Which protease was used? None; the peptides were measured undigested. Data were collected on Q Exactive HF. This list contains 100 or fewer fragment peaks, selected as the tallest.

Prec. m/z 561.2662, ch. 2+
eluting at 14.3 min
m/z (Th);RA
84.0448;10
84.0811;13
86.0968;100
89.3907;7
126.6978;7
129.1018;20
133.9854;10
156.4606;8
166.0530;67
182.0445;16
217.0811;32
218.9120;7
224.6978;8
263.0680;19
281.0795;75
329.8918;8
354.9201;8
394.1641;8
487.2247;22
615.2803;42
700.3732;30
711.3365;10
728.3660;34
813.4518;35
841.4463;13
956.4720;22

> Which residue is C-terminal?
It is methionine (M).

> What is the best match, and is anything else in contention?
QRSDQLLDM[+15.9949] (very high)

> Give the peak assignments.
166.0530	y1 +M[+15.9949]
281.0795	y2 +D
394.1641	y3 +L
487.2247	b4
615.2803	b5 +Q
728.3660	b6 +L
841.4463	b7 +L
956.4720	b8 +D
217.0811	y2-CH4SO
263.0680	y2-H2O
711.3365	b6-NH3
700.3732	a6
813.4518	a7
84.0448	immonium Q-NH3
86.0968	immonium L/I

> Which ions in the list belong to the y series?
y1, y2 and y3.